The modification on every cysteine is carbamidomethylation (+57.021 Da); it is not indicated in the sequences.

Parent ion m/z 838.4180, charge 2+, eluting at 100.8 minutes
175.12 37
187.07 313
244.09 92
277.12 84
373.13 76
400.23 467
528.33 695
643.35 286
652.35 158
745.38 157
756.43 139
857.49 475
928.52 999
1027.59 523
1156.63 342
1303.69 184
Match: GEGEFEVATIDKPQR
Estimated probability: 50%
Could also be: GEGEFEVATLDKPQR 50%
Interpreted peaks, taking the likeliest candidate: 928.52 y8 | 528.33 y4 | 1027.59 y9 | 857.49 y7 | 400.23 y3 | 1156.63 y10 | 187.07 b2 | 643.35 y5 | 1303.69 y11 | 652.35 y11++ | 745.38 y13++ | 756.43 y6 | 244.09 b3 | 277.12 int EF | 373.13 b4 | 175.12 y1

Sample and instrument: The sample originates from Pseudomonas putida KT2440. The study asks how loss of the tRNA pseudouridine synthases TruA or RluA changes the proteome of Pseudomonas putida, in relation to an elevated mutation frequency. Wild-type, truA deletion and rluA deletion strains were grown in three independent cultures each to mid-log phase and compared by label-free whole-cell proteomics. Recorded for this sample: strain: PaW85 (KT2440 isogenic); material: whole cells; genotype: wild type; medium: M9 glucose + casamino acids; time: mid-log phase. The peptides come from proteins digested with trypsin. The mass spectrometer was LTQ Orbitrap XL.